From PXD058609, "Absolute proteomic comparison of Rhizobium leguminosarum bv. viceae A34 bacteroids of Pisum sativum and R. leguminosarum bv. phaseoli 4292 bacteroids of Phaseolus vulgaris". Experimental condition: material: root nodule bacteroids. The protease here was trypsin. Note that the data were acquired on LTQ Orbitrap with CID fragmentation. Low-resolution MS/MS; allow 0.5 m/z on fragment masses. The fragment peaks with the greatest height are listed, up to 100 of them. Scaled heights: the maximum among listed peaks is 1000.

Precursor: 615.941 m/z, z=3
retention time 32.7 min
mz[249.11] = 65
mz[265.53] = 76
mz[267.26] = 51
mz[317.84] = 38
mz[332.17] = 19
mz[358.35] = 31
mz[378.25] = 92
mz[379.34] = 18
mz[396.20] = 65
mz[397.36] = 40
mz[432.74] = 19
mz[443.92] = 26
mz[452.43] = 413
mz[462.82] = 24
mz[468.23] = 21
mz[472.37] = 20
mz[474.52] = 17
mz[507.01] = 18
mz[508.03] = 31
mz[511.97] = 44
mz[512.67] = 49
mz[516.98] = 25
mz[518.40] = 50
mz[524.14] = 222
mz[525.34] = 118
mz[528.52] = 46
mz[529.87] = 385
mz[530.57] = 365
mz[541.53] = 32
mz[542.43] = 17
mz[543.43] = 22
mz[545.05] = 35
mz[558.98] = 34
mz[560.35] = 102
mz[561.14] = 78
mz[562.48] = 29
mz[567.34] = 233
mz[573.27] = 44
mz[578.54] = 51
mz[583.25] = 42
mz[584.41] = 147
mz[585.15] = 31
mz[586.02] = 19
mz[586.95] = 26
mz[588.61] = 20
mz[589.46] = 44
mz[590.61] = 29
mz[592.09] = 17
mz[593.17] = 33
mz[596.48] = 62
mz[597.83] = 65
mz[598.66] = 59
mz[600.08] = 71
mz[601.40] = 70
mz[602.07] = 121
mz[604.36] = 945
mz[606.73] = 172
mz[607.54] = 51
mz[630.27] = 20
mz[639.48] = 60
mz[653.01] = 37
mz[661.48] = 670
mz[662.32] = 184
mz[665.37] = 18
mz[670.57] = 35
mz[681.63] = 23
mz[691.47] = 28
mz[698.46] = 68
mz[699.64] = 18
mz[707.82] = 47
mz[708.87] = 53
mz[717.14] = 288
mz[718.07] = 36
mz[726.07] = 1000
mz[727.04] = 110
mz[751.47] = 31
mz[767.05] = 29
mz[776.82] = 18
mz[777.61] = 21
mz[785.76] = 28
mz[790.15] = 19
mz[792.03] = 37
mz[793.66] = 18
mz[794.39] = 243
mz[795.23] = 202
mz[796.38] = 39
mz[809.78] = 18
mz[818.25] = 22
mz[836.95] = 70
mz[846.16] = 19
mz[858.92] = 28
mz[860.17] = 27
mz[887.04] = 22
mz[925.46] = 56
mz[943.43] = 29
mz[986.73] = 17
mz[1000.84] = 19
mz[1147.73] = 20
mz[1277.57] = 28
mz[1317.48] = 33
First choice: (ac)-SEHETTSEGMGEPTRR (prob. 99%)
PTMs: acetylation on the N-terminus; Molecular formula: C72H116N24O31S; Monoisotopic mass: 1844.7959 Da; Matched intensity: 45%; Bond coverage: 9 of 15; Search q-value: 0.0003; Source protein: Ubiquinol-cytochrome c reductase iron-sulfur subunit (fbcF, Q8KU06); Measured neutral mass: 1844.801 Da; Order taken from the database: G9-E12, T14-R16
Peak identities: 452.43 [y8 2+] | 516.98 [y9 2+] | 560.35 [y10 2+] | 661.48 [y12 2+] | 726.07 [y13 2+] | 794.39 [y14 2+] | 529.87 [y14 3+] | 858.92 [y15 2+] | 396.20 [b3] | 943.43 [b8] | 1317.48 [b12] | 707.82 [b13 2+] | 602.07 [y11-H2O 2+] | 524.14 [y14-H2O 3+] | 378.25 [b3-H2O] | 567.34 [y15-H2O 3+ or y15-NH3 3+] | 717.14 [y13-H2O 2+ or y13-NH3 2+] | 379.34 [b3-H2O iso1]